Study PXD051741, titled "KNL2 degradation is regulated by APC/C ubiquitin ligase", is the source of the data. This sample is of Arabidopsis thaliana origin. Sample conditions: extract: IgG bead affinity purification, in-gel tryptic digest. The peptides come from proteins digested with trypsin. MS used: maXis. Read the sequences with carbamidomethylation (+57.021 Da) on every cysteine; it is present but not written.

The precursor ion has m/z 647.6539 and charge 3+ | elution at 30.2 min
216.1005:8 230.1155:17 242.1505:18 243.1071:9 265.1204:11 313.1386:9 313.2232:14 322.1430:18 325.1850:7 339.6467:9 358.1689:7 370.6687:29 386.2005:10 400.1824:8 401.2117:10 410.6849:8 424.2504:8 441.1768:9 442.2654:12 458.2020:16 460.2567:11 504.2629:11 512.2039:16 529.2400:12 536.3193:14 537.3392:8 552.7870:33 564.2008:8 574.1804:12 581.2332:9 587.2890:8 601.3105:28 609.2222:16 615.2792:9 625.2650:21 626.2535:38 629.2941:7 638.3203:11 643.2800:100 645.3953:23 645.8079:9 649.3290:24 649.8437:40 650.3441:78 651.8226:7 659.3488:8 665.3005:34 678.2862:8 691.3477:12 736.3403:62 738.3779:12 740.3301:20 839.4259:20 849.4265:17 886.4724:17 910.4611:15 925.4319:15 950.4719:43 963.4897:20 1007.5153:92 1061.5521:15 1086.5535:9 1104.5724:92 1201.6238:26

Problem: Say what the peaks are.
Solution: [(643.2800, "b6"), (1104.5724, "y10"), (1007.5153, "y9"), (649.8437, "y12^2"), (626.2535, "b6-17"), (552.7870, "y10^2"), (601.3105, "y11^2"), (1201.6238, "y11"), (625.2650, "b6-18"), (740.3301, "b7"), (839.4259, "y7"), (458.2020, "b4"), (512.2039, "b5-17"), (910.4611, "y8"), (536.3193, "y4"), (738.3779, "y6"), (529.2400, "b5"), (460.2567, "PPPPA internal"), (504.2629, "y9^2"), (441.1768, "b4-17"), (1086.5535, "y10-18"), (243.1071, "NQ internal"), (216.1005, "b2")]

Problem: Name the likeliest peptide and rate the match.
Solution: QSNQANPPPPATSDYVVR
Confidence: 0.99

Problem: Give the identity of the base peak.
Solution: The peak at m/z 643.2800 belongs to b6, i.e. the first 6 residues (QSNQAN), charge 1+.

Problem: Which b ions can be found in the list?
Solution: b2, b4, b5, b6 and b7.